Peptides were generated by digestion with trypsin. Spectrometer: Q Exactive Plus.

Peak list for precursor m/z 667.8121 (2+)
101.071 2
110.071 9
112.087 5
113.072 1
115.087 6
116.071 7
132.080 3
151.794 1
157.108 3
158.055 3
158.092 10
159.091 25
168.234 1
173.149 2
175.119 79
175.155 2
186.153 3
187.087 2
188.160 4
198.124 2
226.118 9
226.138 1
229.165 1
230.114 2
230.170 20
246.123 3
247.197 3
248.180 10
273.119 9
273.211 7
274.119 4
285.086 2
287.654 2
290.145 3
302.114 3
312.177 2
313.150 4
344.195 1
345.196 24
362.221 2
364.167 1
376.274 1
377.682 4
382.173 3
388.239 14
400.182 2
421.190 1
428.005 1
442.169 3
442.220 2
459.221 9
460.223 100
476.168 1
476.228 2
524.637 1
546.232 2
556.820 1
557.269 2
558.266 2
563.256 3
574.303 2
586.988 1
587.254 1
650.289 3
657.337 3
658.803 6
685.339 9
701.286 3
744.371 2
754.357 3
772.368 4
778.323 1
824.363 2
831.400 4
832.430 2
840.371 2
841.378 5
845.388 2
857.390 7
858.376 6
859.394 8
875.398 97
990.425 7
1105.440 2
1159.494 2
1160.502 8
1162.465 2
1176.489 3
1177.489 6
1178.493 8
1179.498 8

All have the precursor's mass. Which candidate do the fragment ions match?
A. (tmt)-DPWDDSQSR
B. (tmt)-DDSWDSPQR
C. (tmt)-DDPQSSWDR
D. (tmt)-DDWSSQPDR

C, that is, (tmt)-DDPQSSWDR. b and y ions matched in the spectrum: 5 for A, 6 for B, 13 for C and 7 for D.

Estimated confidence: high
Peaks accounted for:
y1	175.119
y2	290.145
y3	476.228
y4	563.256
y5	650.289
y7	875.398
y8	990.425
b1	345.196
b2	460.223
b4	685.339
b5	772.368
b6	859.394
b8	1160.502
y1-18	157.108
y1-17	158.092
y2-17	273.119
y4-17	546.232
y7-18	857.390
y7-17	858.376
b5-18	754.357
a4	657.337
a5	744.371
a6	831.400
prec-18^2+	658.803
PQ-28 internal	198.124
PQ internal	226.118
SW-28 internal	246.123
SW internal	274.119
WD internal	302.114
PQS internal	313.150
PQSS internal	400.182
PQSSWD internal	701.286
Q immonium	101.071
R-17 immonium	112.087
W immonium	159.091
intact tag	230.170